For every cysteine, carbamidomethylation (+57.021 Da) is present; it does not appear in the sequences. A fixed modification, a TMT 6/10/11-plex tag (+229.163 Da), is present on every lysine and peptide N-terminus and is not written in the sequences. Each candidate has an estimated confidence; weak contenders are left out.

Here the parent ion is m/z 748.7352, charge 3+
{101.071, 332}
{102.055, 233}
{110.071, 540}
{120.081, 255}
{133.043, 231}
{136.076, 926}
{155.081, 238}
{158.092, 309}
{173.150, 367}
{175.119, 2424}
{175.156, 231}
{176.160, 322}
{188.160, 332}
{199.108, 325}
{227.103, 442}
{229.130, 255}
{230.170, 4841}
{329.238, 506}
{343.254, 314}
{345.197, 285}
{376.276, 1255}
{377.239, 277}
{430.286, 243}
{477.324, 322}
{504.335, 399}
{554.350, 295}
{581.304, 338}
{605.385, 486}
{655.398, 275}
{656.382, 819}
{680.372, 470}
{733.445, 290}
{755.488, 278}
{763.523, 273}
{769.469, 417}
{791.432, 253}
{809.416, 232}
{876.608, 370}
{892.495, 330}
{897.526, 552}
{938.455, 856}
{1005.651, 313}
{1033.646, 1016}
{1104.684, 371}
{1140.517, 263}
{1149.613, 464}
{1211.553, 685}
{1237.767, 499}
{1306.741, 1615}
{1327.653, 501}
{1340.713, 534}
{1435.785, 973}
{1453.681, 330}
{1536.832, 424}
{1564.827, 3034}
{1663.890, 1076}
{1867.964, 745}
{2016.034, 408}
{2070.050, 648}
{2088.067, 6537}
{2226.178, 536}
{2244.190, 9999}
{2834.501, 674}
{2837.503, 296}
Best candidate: FGKLEASDEEVYTAAR
Match probability: 0.99
Other possibilities: n/a
Chemical formula: C94[13C]8H160N22[15N]2O32; Calculated mass: 2243.1840 Da; Precursor error: -0.1 ppm; Explained intensity: 59%; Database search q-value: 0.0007; Protein's organism: Homo sapiens; Neutral mass: 2243.184 Da
Peak annotations: 175.12 is y_1; 581.30 is y_5; 680.37 is y_6; 809.42 is y_7; 938.46 is y_8; 1140.52 is y_10; 1211.55 is y_11; 1453.68 is y_13; 1867.96 is y_15; 377.24 is b_1; 1033.65 is b_5; 1104.68 is b_6; 1306.74 is b_8; 1435.79 is b_9; 1564.83 is b_10; 1663.89 is b_11; 158.09 is y_1-17; 229.13 is y_2-17; 763.52 is a_3; 1005.65 is a_5; 1536.83 is a_10; 2244.19 is parent; 102.06 is Imm-E; 120.08 is Imm-F; 136.08 is Imm-Y; 230.17 is cleaved tag

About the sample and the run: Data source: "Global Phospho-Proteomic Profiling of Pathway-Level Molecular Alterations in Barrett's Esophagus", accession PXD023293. The sample material stems from Homo sapiens. Proteins were subjected to digestion with trypsin. Acquired on Q Exactive HF-X. The peak lists were processed by MaxQuant, which moves fragments of known charge to their 1+ m/z.